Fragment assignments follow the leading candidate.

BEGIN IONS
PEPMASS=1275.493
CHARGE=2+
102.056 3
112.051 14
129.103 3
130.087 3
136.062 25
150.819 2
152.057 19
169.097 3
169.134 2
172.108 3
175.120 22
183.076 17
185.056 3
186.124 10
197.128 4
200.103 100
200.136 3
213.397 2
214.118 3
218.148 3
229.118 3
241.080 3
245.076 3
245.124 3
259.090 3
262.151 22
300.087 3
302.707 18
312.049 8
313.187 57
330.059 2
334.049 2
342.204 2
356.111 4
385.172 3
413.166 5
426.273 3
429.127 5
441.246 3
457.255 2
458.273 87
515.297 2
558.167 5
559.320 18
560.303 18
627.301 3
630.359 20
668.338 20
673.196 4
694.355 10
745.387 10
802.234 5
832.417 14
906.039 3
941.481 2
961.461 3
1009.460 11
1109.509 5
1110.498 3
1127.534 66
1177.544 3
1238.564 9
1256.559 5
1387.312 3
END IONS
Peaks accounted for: 175.120 is y1 +R, 262.151 is y2 +S, 458.273 is y4 +PV, 559.320 is y5 +T, 630.359 is y6 +A, 745.387 is y7 +D, 832.417 is y8 +S, 961.461 is y9 +E, 200.103 is b2 +AQ, 313.187 is b3 +I, 426.273 is b4 +I, 245.124 is y2-NH3, 441.246 is y4-NH3, 1127.534 is y11-H3PO4, 183.076 is b2-NH3, 172.108 is a2, 169.134 is int PV-CO, 197.128 is int PV, 229.118 is int ID, 245.076 is int DE, 342.204 is int IID, 385.172 is int DATP, 102.056 is immonium E
Possible sequences:
1. AQIIDS[+79.9663]DEEDEPS[+79.9663]ESDATPVSR (99%)
Mods: phosphorylation on S6 and phosphorylation on S13; Formula: C96H154N26O51P2; Theoretical neutral mass: 2548.9731 Da; Matched intensity: 65%; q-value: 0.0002; Protein match: Chromodomain helicase (crf6-1, V5IRK0); Residues whose order the peaks leave open: A1-Q2, D5-S13, P19-V20

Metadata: Sample source (organism): Neurospora crassa. Digestion: trypsin. The data come from Q Exactive.